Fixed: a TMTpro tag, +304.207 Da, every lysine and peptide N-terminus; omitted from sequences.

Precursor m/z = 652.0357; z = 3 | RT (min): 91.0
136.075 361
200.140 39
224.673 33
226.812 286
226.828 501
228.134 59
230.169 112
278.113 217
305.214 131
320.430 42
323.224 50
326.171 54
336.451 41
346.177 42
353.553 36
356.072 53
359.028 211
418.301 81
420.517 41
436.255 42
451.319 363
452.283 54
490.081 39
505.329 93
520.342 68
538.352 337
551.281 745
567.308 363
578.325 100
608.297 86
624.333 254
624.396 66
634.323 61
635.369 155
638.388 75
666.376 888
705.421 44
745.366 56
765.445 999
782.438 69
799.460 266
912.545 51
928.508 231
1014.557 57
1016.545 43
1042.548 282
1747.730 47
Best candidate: FDVVYNLFNSK 99%
Mods: only the fixed ones; Chemical formula: C80[13C]14H142N16[15N]4O24; Theoretical neutral mass: 1953.0857 Da; Mass error: -0.2 ppm; Intensity explained: 61%; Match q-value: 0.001; From protein: NADH-quinone oxidoreductase subunit C/D (nuoC, Q6MIR5); Position in protein: 69-79; Observed mass: 1953.085 Da; Residues whose order the peaks leave open: F8-N9
Fragment ions:
y1	451.319
y2	538.352
y4	799.460
y5	912.545
b1	452.283
b2	567.308
b3	666.376
b4	765.445
b5	928.508
b6	1042.548
y2-H2O	520.342
y3-NH3	635.369
y4-NH3	782.438
a3	638.388
a6	1014.557
internal NL-CO	200.140
internal NL	228.134
internal YN	278.113
Y immonium	136.075
intact tag	305.214

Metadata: The sample originates from Bdellovibrio bacteriovorus HD100. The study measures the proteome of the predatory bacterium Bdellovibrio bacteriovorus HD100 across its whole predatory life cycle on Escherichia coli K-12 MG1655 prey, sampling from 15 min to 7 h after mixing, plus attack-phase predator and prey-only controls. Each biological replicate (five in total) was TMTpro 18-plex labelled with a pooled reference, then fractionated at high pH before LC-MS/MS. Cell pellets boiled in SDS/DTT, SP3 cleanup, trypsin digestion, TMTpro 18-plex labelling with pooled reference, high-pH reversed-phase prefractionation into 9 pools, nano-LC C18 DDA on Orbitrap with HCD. The sample: strain: HD100 and K-12 MG1655; material: cell pellet; genotype: wild type; medium: Ca/HEPES buffer. The sample was digested using trypsin. MS instrument: Orbitrap Fusion Lumos.